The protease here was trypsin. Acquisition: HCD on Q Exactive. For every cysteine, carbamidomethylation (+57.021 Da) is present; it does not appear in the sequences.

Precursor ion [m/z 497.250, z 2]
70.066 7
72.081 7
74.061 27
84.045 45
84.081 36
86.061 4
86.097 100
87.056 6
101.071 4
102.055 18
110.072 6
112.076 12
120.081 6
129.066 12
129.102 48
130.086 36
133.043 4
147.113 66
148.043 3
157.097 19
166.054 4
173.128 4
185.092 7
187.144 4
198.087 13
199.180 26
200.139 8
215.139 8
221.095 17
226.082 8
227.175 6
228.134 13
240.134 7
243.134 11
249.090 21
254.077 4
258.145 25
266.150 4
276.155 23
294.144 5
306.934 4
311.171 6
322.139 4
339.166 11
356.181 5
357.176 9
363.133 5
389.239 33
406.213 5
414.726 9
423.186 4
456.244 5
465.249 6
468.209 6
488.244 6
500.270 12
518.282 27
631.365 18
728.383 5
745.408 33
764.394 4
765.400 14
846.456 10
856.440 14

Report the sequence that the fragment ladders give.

Charge 2+ and m/z 497.250 put the neutral mass of the precursor at 992.485 Da.

y ions in order from the C-terminus, measured from water plus a proton (19.018):
y1 147.113: +128.095 = K
y2 276.155: +129.042 = E
y3 389.239: +113.084 = L/I
y4 518.282: +129.043 = E
y5 631.365: +113.083 = L/I
y6 745.408: +114.043 = N
y7 846.456: +101.048 = T
Beyond the last y ion, up to the whole peptide (MH+): 147.04 = M(+15.99)

b ions in order from the N-terminus, measured from a proton (1.007):
b2 249.090: +248.083 = a gap (could be M(+15.99) + T, in either order)
b3 363.133: +114.043 = N

matched_peptide = M[Oxidation]TNLELEK; calculated_mass = 992.485 Da. These steps cannot tell L from I.

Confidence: secure, 99%
Annotation: 147.11 y1, 276.16 y2, 389.24 y3, 518.28 y4, 631.37 y5, 745.41 y6, 846.46 y7, 249.09 b2, 363.13 b3, 129.10 y1-H2O, 130.09 y1-NH3, 258.15 y2-H2O, 500.27 y4-H2O, 728.38 y6-NH3, 414.73 y7-H2O++, 185.09 b2-CH4SO, 221.10 a2, 465.25 precursor-CH4SO++, 488.24 precursor-H2O++, 200.14 int(NL-CO), 215.14 int(LE-CO), 228.13 int(NL), 243.13 int(LE), 339.17 int(NLE-H2O), 357.18 int(NLE), 74.06 imm(T), 84.05 imm(E-H2O), 84.08 imm(K-NH3), 86.10 imm(L/I), 87.06 imm(N), 102.06 imm(E)